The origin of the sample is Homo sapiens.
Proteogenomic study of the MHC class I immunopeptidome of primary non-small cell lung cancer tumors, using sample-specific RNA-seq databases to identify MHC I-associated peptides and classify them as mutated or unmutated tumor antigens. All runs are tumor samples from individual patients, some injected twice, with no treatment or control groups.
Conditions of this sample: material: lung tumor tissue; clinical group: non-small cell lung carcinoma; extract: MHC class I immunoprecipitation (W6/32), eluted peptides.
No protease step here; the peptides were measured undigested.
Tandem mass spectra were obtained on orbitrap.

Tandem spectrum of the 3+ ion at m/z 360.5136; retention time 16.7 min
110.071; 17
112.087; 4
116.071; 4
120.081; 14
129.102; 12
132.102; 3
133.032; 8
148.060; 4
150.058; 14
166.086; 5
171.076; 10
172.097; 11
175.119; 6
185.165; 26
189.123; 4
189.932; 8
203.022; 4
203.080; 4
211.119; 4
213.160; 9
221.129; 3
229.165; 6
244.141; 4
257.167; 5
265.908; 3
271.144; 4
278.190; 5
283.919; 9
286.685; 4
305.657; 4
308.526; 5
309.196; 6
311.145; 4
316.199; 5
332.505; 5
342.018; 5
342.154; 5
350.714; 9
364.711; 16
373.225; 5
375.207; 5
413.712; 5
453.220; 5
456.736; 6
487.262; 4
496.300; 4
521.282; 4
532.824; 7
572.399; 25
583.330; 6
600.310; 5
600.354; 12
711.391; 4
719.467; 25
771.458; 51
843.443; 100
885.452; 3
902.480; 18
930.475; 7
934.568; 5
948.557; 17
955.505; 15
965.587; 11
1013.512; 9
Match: SRLRSQDSM (99%)
Modifications: none
Monoisotopic mass: 1078.5189 Da
Precursor mass error: +0.0 ppm
Share of listed intensity explained: 32%
Backbone bonds with an ion: 6 of 8
From protein: DNA replication licensing factor MCM3 (MCM3, P25205)
Residues: 595-603
Species: Homo sapiens
Neutral mass: 1078.519 Da
Peak annotations:
  112.09 immonium R-NH3
  150.06 y(1)
  244.14 b(2)
  257.17 b(4)++
  364.71 b(6)++
  413.71 b(7)-NH3++
  456.74 b(8)-H2O++
  496.30 b(4)-NH3
  583.33 b(5)-NH3
  600.35 b(5)
  711.39 b(6)-NH3
  843.44 b(7)
  902.48 a(8)
  930.48 b(8)